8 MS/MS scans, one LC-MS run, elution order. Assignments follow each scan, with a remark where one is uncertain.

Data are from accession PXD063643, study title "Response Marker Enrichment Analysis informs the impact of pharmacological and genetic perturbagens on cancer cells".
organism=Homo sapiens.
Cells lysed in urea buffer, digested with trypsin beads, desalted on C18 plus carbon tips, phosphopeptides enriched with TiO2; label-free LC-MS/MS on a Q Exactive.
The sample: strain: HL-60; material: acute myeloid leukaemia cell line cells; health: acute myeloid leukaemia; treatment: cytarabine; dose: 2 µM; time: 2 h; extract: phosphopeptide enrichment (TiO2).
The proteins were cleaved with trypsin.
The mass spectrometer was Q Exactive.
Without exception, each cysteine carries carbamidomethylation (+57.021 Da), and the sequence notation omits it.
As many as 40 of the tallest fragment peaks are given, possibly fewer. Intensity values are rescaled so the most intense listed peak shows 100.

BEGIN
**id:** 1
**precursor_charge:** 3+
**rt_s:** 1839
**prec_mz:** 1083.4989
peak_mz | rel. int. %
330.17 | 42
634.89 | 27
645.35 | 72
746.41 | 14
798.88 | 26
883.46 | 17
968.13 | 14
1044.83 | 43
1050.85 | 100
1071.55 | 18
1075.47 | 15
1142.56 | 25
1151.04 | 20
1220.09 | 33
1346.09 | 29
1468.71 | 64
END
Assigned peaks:
  645.35 y6
  746.41 y7 +T
  883.46 y8 +H
  1071.55 y10 +ST
  1142.56 y11 +A
  798.88 y15^2+
  330.17 b3 +TID
  1151.04 y22-H3PO4^2+
  1468.71 b15-NH3
  1050.85 p-H3PO4^3+
Rank 1: TIDLGAAAHYTGDKAS(+79.97)PDQNASTHTPQSSVK
ID confidence: 70%
Could also be: TIDLGAAAHYT(+79.97)GDKASPDQNASTHTPQSSVK [20%]
Protein's organism: Homo sapiens

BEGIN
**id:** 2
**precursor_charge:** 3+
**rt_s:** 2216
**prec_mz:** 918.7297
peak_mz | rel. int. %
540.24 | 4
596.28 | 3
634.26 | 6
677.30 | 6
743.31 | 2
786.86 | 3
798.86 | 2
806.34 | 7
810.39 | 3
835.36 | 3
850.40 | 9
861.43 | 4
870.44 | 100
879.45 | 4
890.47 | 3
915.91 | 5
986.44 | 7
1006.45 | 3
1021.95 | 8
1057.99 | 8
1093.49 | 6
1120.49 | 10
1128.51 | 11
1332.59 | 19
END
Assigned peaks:
  540.24 y4
  677.30 y5 +H
  806.34 y6 +E
  1006.45 y8 +SI
  1120.49 y9 +N
  1332.59 y11 +PD
  986.44 y20-H3PO4^2+
  1021.95 y21-H3PO4^2+
  1128.51 y24-H3PO4^2+
  596.28 b9-H2O
Rank 1: GGGSAAAAAAAAASGGGVS(+79.97)PDNSIEHSDYR
ID confidence: 75%
Could also be: GGGSAAAAAAAAAS(+79.97)GGGVSPDNSIEHSDYR [10%]
Protein's organism: Homo sapiens

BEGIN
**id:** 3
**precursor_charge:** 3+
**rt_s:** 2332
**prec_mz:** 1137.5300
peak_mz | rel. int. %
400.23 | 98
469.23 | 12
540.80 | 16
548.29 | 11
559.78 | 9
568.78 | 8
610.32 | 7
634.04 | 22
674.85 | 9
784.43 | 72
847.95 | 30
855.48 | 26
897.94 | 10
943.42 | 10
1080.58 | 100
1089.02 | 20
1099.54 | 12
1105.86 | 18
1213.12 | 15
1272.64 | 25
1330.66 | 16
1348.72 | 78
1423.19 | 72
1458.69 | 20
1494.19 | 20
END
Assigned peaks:
  400.23 y4
  784.43 y8
  855.48 y9 +A
  1080.58 y11 +PQ
  540.80 y11^2+
  469.23 b6
  1348.72 y14-H3PO4
  674.85 y14-H3PO4^2+
Rank 1: (+42.01)-AAAAAAGSGTPREEEGPAGEAAAS(+79.97)QPQAPTSVPGAR
ID confidence: 30%
Could also be: (+42.01)-AAAAAAGSGT(+79.97)PREEEGPAGEAAASQPQAPTSVPGAR [20%]; (+42.01)-AAAAAAGS(+79.97)GTPREEEGPAGEAAASQPQAPTSVPGAR [10%]

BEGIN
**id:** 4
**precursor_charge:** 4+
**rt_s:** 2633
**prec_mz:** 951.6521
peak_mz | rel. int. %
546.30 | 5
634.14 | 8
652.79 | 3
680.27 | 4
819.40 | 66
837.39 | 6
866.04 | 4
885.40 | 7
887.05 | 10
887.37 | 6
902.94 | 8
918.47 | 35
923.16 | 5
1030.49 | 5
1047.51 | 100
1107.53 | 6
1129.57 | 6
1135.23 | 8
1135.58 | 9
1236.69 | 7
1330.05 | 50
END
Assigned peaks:
  546.30 b4
  819.40 b7 +TGD
  918.47 b8 +V
  1047.51 b9 +E
  1330.05 y23-H3PO4^2+
  1030.49 b9-NH3
Rank 1: REFITGDVEPTDAESEWHS(+79.97)ENEEEEKLAGDM(+15.99)K
ID confidence: 25%
Could also be: REFITGDVEPTDAES(+79.97)EWHSENEEEEKLAGDM(+15.99)K [25%]; REFITGDVEPT(+79.97)DAESEWHSENEEEEKLAGDM(+15.99)K [10%]

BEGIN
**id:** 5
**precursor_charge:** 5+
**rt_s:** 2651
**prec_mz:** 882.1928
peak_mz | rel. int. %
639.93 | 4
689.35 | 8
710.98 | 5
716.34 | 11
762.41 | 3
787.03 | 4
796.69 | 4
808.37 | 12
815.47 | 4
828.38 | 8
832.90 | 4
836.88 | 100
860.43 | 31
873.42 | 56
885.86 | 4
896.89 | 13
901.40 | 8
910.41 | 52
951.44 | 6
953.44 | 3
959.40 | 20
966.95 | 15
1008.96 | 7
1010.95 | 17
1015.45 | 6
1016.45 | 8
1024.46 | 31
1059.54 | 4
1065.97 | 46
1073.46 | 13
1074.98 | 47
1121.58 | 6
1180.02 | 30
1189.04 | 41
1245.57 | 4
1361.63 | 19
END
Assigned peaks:
  815.47 y7
  1059.54 y9 +ED
  716.34 y12^2+ +NEE
  885.86 y15^2+ +GS(+79.97)D
  959.40 y16^2+ +F
  639.93 y16^3+
  1073.46 y18^2+ +DL
  1074.98 b20^2+
  1189.04 b22^2+ +ID
  1245.57 b23^2+ +L
  808.37 y14-H3PO4^2+
  836.88 y15-H3PO4^2+
  910.41 y16-H3PO4^2+
  966.95 y17-H3PO4^2+
  1024.46 y18-H3PO4^2+
  951.44 b18-NH3^2+
  1008.96 b19-NH3^2+
  1065.97 b20-H2O^2+
  1180.02 b22-H2O^2+
Rank 1: QVEPPAKKPATPAEDDEDDDIDLFGS(+79.97)DNEEEDKEAAQLR
ID confidence: 60%
Could also be: n/a

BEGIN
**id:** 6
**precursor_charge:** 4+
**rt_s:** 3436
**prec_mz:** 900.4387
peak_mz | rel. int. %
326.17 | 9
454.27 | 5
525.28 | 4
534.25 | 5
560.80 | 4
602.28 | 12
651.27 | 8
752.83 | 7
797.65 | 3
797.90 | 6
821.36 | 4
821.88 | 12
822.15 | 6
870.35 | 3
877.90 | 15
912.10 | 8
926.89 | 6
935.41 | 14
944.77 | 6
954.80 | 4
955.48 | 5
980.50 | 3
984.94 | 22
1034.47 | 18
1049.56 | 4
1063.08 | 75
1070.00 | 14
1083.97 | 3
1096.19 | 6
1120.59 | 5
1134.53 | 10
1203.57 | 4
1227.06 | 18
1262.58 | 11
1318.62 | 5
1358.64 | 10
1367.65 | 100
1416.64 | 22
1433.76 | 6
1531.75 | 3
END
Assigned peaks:
  534.25 y4
  651.27 y10^2+
  870.35 y14^2+
  926.89 y15^2+ +L
  1416.64 y25^2+
  944.77 y25^3+
  1203.57 y10-H3PO4
  602.28 y10-H3PO4^2+
  752.83 y13-H3PO4^2+
  821.36 y14-H3PO4^2+
  877.90 y15-H3PO4^2+
  935.41 y16-H3PO4^2+
  984.94 y17-H3PO4^2+
  1034.47 y18-H3PO4^2+
  1070.00 y19-H3PO4^2+
  1134.53 y20-H3PO4^2+
  1227.06 y22-H3PO4^2+
  1262.58 y23-H3PO4^2+
  1367.65 y25-H3PO4^2+
  326.17 IPD internal
Rank 1: SLIPDIKPLAGQEAVVDLHADDSRIS(+79.97)EDETER
ID confidence: 70%
Could also be: SLIPDIKPLAGQEAVVDLHADDS(+79.97)RISEDETER [15%]
Protein's organism: Homo sapiens

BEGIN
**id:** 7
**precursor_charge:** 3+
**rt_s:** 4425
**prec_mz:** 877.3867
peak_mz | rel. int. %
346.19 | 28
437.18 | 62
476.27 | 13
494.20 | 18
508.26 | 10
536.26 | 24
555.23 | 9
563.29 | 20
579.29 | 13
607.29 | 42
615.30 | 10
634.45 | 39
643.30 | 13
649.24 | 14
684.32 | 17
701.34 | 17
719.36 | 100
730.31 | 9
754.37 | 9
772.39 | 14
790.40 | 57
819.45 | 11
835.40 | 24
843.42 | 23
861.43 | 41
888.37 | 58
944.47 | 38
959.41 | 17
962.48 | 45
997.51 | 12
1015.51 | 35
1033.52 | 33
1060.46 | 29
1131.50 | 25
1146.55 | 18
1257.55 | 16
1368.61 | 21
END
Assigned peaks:
  476.27 y4
  563.29 y5 +S
  730.31 y6 +S(+79.97)
  888.37 y8 +AS
  959.41 y9 +A
  1060.46 y10 +T
  1131.50 y11 +A
  437.18 b3 +LCY
  536.26 b4 +V
  607.29 b5 +A
  835.40 b7 +LD
  1368.61 b11
  719.36 y7-H3PO4
  790.40 y8-H3PO4
  861.43 y9-H3PO4
  962.48 y10-H3PO4
  1033.52 y11-H3PO4
  508.26 a4
  579.29 a5
  494.20 CYVA internal
Rank 1: LCYVALDFEQEMATAASS(+79.97)SSLEK
ID confidence: 75%
Could also be: LCYVALDFEQEMATAAS(+79.97)SSSLEK [15%]; LCYVALDFEQEMATAASSS(+79.97)SLEK [5%]

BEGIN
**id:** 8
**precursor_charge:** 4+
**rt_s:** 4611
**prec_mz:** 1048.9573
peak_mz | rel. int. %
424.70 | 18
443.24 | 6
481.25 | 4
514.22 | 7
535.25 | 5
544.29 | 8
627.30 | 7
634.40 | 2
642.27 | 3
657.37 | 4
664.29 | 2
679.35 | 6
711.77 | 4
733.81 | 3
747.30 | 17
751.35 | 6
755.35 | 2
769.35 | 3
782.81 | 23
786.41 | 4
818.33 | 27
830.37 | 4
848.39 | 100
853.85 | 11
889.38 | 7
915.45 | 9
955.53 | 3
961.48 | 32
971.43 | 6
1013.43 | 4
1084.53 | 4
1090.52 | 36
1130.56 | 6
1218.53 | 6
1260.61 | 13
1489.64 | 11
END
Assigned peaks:
  751.35 y6
  848.39 y7 +P
  424.70 y7^2+
  961.48 y8 +L
  481.25 y8^2+
  1090.52 y9 +E
  1260.61 y11 +GL
  679.35 y12^2+ +P
  514.22 b5
  627.30 b6 +I
  971.43 b9 +TQD
  1084.53 b10 +L
  830.37 y7-H2O
Rank 1: DPSVDITQDLVDESEEERFDDM(+15.99)SS(+79.97)PGLELPSCELSR
ID confidence: 55%
Could also be: DPSVDITQDLVDES(+79.97)EEERFDDM(+15.99)SSPGLELPSCELSR [15%]; DPSVDITQDLVDESEEERFDDM(+15.99)S(+79.97)SPGLELPSCELSR [15%]
Protein's organism: Homo sapiens